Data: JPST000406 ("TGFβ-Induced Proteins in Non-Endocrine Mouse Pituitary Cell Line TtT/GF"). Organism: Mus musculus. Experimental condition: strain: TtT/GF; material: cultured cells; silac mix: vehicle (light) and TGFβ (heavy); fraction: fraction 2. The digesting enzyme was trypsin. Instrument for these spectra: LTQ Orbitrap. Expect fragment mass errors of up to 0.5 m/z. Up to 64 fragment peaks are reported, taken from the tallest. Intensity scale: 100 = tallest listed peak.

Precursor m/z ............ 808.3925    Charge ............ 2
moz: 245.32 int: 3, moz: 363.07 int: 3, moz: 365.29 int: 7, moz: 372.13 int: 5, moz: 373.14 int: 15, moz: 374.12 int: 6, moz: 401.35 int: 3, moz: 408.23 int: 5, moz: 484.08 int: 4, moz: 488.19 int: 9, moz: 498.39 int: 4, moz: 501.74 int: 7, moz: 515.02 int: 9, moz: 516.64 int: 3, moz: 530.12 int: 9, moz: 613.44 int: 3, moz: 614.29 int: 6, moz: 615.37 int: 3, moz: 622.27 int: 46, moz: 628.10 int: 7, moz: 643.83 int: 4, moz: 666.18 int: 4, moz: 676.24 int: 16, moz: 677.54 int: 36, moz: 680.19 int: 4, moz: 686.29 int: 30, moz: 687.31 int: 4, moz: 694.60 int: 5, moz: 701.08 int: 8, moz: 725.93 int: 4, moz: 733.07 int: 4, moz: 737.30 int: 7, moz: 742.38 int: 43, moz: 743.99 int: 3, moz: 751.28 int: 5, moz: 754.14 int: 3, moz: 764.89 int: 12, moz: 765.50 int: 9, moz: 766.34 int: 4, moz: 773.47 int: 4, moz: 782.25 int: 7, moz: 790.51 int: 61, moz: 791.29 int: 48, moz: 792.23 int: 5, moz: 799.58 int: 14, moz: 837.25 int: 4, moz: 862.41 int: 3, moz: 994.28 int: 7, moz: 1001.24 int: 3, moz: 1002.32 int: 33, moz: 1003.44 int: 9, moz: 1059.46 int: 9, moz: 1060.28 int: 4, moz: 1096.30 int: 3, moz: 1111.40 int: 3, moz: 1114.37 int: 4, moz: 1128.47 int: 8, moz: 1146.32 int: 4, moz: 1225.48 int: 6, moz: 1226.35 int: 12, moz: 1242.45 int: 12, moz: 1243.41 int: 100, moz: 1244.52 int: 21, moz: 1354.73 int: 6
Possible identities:
* MLQPSGPPADK[Label:13C(6)]PEEN	0.99
Mods: a heavy SILAC label on K11; Molecular formula: C62[13C]6H108N18O25S; Calculated monoisotopic mass: 1614.7655 Da; Explained intensity: 51%; Bond coverage: 9 of 14; Organism: Mus musculus; Measured neutral mass: 1614.770 Da; Residues whose order the peaks leave open: M1-L2, P4-S5, P7-A9, P12-E13
What each peak is:
moz: 245.32 int: 3 ann: ?, moz: 363.07 int: 3 ann: ?, moz: 365.29 int: 7 ann: ?, moz: 372.13 int: 5 ann: ?, moz: 373.14 int: 15 ann: b3, moz: 374.12 int: 6 ann: ?, moz: 401.35 int: 3 ann: ?, moz: 408.23 int: 5 ann: ?, moz: 484.08 int: 4 ann: ?, moz: 488.19 int: 9 ann: y4, moz: 498.39 int: 4 ann: ?, moz: 501.74 int: 7 ann: y9^2, moz: 515.02 int: 9 ann: ?, moz: 516.64 int: 3 ann: ?, moz: 530.12 int: 9 ann: y10^2, moz: 613.44 int: 3 ann: ?, moz: 614.29 int: 6 ann: b6, moz: 615.37 int: 3 ann: ?, moz: 622.27 int: 46 ann: y5, moz: 628.10 int: 7 ann: ?, moz: 643.83 int: 4 ann: ?, moz: 666.18 int: 4 ann: ?, moz: 676.24 int: 16 ann: ?, moz: 677.54 int: 36 ann: ?, moz: 680.19 int: 4 ann: ?, moz: 686.29 int: 30 ann: y13^2, moz: 687.31 int: 4 ann: ?, moz: 694.60 int: 5 ann: ?, moz: 701.08 int: 8 ann: ?, moz: 725.93 int: 4 ann: ?, moz: 733.07 int: 4 ann: ?, moz: 737.30 int: 7 ann: y6, moz: 742.38 int: 43 ann: b14^2, moz: 743.99 int: 3 ann: ?, moz: 751.28 int: 5 ann: ?, moz: 754.14 int: 3 ann: ?, moz: 764.89 int: 12 ann: ?, moz: 765.50 int: 9 ann: ?, moz: 766.34 int: 4 ann: ?, moz: 773.47 int: 4 ann: ?, moz: 782.25 int: 7 ann: ?, moz: 790.51 int: 61 ann: ?, moz: 791.29 int: 48 ann: ?, moz: 792.23 int: 5 ann: ?, moz: 799.58 int: 14 ann: precursor-H2O^2, moz: 837.25 int: 4 ann: ?, moz: 862.41 int: 3 ann: b9-NH3, moz: 994.28 int: 7 ann: b10, moz: 1001.24 int: 3 ann: ?, moz: 1002.32 int: 33 ann: y9, moz: 1003.44 int: 9 ann: y9 13C, moz: 1059.46 int: 9 ann: y10, moz: 1060.28 int: 4 ann: y10 13C, moz: 1096.30 int: 3 ann: ?, moz: 1111.40 int: 3 ann: ?, moz: 1114.37 int: 4 ann: ?, moz: 1128.47 int: 8 ann: b11 or y11-H2O, moz: 1146.32 int: 4 ann: ?, moz: 1225.48 int: 6 ann: ?, moz: 1226.35 int: 12 ann: ?, moz: 1242.45 int: 12 ann: ?, moz: 1243.41 int: 100 ann: y12, moz: 1244.52 int: 21 ann: y12 13C, moz: 1354.73 int: 6 ann: b13